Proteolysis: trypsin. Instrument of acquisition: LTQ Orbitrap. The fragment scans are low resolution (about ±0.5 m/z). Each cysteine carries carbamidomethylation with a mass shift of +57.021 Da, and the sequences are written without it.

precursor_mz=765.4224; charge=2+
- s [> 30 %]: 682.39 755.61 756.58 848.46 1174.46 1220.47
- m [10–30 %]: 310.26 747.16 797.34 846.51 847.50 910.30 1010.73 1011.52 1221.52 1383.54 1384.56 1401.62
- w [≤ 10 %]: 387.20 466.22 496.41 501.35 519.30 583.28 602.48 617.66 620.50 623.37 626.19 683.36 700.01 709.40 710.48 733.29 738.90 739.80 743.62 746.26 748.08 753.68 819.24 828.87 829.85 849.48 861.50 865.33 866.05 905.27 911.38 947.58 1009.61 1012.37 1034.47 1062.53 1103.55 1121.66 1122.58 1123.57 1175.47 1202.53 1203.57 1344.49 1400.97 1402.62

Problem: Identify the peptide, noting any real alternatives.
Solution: KGGLYTLDVSSVYK
Conf.: 99%

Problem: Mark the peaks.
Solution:
- 310.26: y(2)
- 496.41: y(4)
- 501.35: b(5)-H2O
- 519.30: b(5)
- 583.28: y(5)
- 620.50: b(6)
- 682.39: y(6)
- 683.36: y(6) isotope
- 733.29: b(7)
- 797.34: y(7)
- 848.46: b(8)
- 849.48: b(8) isotope
- 910.30: y(8)
- 911.38: y(8) isotope
- 947.58: b(9)
- 1011.52: y(9)
- 1012.37: y(9) isotope
- 1034.47: b(10)
- 1103.55: b(11)-H2O
- 1121.66: b(11)
- 1122.58: b(11) isotope
- 1174.46: y(10)
- 1175.47: y(10) isotope
- 1202.53: b(12)-H2O
- 1220.47: b(12)
- 1221.52: b(12) isotope
- 1383.54: b(13)
- 1384.56: b(13) isotope
- 1401.62: y(13)
- 1402.62: y(13) isotope

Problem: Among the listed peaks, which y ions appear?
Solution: y2, y4, y5, y6, y7, y8, y9, y10 and y13.

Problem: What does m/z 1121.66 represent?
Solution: m/z 1121.66 corresponds to b(11), i.e. the first 11 residues (KGGLYTLDVSS), charge 1+.

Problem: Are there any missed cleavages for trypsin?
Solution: Count: 1. Location: after K1.

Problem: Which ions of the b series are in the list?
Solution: b5, b6, b7, b8, b9, b10, b11, b12 and b13.